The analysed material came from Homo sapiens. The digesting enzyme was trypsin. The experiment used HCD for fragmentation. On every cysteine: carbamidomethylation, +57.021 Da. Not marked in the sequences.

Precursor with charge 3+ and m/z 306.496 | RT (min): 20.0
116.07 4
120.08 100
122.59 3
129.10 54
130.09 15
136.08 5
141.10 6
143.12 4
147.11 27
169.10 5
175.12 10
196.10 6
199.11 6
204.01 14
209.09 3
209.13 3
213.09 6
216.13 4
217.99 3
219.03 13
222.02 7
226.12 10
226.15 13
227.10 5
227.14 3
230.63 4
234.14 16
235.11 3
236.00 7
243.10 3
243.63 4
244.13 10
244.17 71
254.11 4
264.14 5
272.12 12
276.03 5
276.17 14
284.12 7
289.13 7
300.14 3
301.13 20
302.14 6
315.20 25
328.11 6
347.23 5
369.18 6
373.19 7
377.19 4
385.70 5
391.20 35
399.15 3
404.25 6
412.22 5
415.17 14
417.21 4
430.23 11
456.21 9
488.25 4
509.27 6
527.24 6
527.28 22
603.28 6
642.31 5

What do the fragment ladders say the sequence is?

In neutral form, the 3+ precursor at m/z 306.496 has a mass of 916.466 Da.

y series (read from the C-terminus; start 19.018, water plus a proton):
y1 147.11: +128.09 = K
y2 244.17: +97.06 = P
y3 315.20: +71.03 = A
y4 430.23: +115.03 = maybe D
y5 527.28: +97.05 = P
y6 642.31: +115.03 = D
The last y ion falls 275.16 short of MH+, which corresponds to a gap that fits F + K (order open)

b ladder from the N-terminus, baseline proton = 1.007:
b2 276.17: +275.16 = a gap that fits F + K (order open)
b3 391.20: +115.03 = D
b4 488.25: +97.05 = P
b5 603.28: +115.03 = maybe D
Remainder from the last b ion to MH+ minus water: 296.18 = a gap of unknown composition

Putting the steps together: {275.16}DP{115.03}APK. This is not a full sequence.

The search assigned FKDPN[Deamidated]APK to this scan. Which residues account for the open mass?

FK accounts for the 275.16 gap (calc. 275.163).
N[Deamidated] accounts for the 115.03 gap (calc. 115.027).
The whole peptide comes to 916.465 Da, against 916.466 measured.

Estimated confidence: 99%
Fragment ions: 120.08 -> Imm-F; 122.59 -> y2²⁺; 129.10 -> y1-H2O; 130.09 -> y1-NH3; 141.10 -> int. AP-CO; 147.11 -> y1; 169.10 -> int. AP; 196.10 -> b3²⁺; 213.09 -> int. DP; 216.13 -> int. KD-CO; 226.15 -> y2-H2O; 227.14 -> y2-NH3; 244.13 -> int. KD; 244.17 -> y2; 264.14 -> y5²⁺; 276.17 -> b2; 284.12 -> int. PN[Deamidated]A; 302.14 -> b5²⁺; 315.20 -> y3; 328.11 -> int. DPN[Deamidated]; 373.19 -> b3-H2O; 377.19 -> y7-NH3²⁺; 385.70 -> y7²⁺; 391.20 -> b3; 399.15 -> int. DPN[Deamidated]A; 412.22 -> y4-H2O; 430.23 -> y4; 456.21 -> int. KDPN[Deamidated]; 488.25 -> b4; 527.28 -> y5; 603.28 -> b5; 642.31 -> y6